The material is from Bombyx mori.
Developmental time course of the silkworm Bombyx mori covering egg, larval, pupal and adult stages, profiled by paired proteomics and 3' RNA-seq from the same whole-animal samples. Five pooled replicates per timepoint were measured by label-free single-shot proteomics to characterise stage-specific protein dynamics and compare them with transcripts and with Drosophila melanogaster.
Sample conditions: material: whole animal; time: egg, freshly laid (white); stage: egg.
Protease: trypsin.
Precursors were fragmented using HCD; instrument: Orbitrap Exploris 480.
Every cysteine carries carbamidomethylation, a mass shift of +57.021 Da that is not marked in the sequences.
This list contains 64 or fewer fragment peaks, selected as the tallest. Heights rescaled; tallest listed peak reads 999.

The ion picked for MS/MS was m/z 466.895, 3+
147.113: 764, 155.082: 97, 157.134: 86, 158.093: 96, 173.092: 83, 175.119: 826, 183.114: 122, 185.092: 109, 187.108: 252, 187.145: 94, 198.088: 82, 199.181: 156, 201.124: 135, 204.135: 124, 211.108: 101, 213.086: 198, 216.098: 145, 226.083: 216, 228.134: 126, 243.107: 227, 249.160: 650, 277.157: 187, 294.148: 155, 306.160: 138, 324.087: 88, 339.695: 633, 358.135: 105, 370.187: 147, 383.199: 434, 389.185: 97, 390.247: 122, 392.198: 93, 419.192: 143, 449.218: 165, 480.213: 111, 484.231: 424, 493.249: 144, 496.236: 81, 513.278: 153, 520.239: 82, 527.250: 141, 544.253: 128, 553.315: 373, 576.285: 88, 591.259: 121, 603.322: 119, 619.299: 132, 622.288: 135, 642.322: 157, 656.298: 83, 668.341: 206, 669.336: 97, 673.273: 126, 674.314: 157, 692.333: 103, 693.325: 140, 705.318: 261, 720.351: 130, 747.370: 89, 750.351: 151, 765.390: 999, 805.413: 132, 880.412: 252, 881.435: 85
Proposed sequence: YLNQDPDYSKR
P(correct): 0.99
Mods: none
Share of listed intensity explained: 35%
Fragment assignments:
ion	m/z
y_1-NH3	158.093
y_1	175.119
a_2	249.160
b_2	277.157
int. NQD	358.135
y_6^2+	383.199
y_3	390.247
y_8-NH3^2+	496.236
y_4	553.315
y_5	668.341
y_6-H2O	747.370
y_6	765.390
y_7	880.412